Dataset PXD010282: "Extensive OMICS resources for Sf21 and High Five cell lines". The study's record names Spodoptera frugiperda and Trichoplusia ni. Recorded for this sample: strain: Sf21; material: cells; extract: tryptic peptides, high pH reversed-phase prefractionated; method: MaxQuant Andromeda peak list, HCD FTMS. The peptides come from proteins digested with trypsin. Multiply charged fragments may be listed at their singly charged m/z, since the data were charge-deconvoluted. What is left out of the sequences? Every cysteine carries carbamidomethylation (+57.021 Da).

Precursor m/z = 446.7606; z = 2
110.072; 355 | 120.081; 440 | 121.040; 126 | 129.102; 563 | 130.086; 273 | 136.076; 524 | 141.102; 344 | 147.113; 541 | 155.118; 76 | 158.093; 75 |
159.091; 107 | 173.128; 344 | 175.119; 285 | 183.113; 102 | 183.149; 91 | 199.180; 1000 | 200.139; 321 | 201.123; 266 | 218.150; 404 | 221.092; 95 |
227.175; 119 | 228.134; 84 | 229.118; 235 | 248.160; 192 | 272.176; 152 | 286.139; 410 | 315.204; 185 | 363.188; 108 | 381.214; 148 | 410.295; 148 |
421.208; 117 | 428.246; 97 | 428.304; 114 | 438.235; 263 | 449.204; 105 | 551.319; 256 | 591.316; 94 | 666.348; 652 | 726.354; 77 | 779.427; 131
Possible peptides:
#1 LIDLGYAK, confident
Mods: none
Formula: C42H69N9O12
Precursor mass error: +0.1 ppm
Explained intensity: 64%
Bond coverage: 7 of 7
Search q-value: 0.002
Observed mass: 891.507 Da
Residues the ladder does not order: none
Ion assignments:
- 147.113: y1
- 218.150: y2
- 381.214: y3
- 438.235: y4
- 551.319: y5
- 666.348: y6
- 779.427: y7
- 227.175: b2
- 129.102: y1-H2O
- 130.086: y1-NH3
- 200.139: y2-H2O
- 201.123: y2-NH3
- 421.208: y4-NH3
- 199.180: a2
- 221.092: int(GY)
- 229.118: int(ID)
- 286.139: int(DLG)
- 449.204: int(DLGY)
- 136.076: imm(Y)